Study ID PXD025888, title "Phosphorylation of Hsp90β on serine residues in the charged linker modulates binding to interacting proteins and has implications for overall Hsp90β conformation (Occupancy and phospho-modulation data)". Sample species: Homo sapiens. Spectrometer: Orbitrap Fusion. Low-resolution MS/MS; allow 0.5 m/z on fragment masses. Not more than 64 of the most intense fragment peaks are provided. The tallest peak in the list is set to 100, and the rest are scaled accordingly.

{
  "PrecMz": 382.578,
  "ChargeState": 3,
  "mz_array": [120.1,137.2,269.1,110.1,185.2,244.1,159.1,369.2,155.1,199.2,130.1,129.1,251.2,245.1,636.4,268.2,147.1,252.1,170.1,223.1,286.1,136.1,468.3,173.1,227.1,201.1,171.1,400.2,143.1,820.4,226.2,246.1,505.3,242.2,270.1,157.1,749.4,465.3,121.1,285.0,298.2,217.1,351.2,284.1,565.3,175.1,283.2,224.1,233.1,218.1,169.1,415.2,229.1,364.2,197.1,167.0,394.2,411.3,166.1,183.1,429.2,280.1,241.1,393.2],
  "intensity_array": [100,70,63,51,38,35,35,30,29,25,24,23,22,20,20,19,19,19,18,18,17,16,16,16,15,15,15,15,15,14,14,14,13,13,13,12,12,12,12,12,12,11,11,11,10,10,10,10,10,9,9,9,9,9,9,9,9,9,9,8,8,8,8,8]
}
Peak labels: [(185.2, "y1"), (369.2, "y3"), (505.3, "y4"), (636.4, "y5"), (749.4, "y6"), (820.4, "y7"), (227.1, "b2"), (351.2, "y3-H2O"), (298.2, "a3"), (199.2, "a2 or b4++")]
Leading candidate: LIVALMK(+8)PSR(+10) 99%
Bonds covered: 7 of 9 | Stretches of unproven order: P8-S9